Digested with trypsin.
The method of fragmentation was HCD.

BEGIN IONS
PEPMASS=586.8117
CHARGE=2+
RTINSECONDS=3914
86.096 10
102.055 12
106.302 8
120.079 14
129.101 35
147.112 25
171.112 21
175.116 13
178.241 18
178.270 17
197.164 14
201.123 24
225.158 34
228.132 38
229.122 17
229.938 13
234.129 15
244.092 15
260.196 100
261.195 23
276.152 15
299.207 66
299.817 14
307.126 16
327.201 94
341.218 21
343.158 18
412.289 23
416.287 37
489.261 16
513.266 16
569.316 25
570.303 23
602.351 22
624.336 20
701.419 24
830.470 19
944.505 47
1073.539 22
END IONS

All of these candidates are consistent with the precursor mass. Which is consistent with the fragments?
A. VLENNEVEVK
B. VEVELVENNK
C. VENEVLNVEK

Option C.

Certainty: near certain
Labelled peaks: 147.112 = y1; 276.152 = y2; 489.261 = y4; 602.351 = y5; 701.419 = y6; 830.470 = y7; 944.505 = y8; 1073.539 = y9; 229.122 = b2; 343.158 = b3; 129.101 = y1-H2O; 201.123 = a2; 327.201 = internal VLN; 86.096 = immonium L/I; 102.055 = immonium E